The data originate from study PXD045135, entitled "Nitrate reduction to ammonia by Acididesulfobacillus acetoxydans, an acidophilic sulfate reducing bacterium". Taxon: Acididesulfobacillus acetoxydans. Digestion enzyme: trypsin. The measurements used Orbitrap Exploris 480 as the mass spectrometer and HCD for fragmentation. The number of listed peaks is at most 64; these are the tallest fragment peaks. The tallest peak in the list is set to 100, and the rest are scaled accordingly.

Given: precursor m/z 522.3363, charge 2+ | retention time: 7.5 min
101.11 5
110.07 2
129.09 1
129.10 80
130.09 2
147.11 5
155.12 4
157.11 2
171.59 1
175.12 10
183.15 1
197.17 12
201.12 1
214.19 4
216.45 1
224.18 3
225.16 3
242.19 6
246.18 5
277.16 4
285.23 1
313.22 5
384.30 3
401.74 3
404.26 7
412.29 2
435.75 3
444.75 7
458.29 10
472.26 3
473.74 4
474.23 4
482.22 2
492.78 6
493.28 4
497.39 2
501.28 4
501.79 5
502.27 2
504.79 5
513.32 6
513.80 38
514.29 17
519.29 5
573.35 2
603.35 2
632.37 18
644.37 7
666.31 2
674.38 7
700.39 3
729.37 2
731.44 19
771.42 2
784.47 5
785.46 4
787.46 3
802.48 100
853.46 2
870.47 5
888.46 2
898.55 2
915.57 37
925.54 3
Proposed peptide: KIAVLDRTK
Match confidence: 99%
Mods: none
Elemental formula: C46H86N14O13
Monoisotopic mass: 1042.6499 Da
Error: +7.8 ppm
Matched intensity: 63%
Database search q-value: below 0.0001
Stretches of unproven order: R7-T8
Peak assignments:
- y_7, 802.48
- y_1-H2O, 129.10
- y_8, 915.57
- y_6, 731.44
- y_5, 632.37
- y_8 2+, 458.29
- y_3, 404.26
- b_2, 242.19
- a_1, 101.11
- y_4, 519.29
- y_7-H2O, 784.47
- y_1, 147.11
- b_3, 313.22
- y_4-H2O, 501.28
- a_2, 214.19
- y_7-NH3, 785.46
- b_2-H2O, 224.18
- y_7 2+, 401.74
- b_2-NH3, 225.16
- y_8-NH3, 898.55
- y_1-NH3, 130.09
- b_4, 412.29
- a_3, 285.23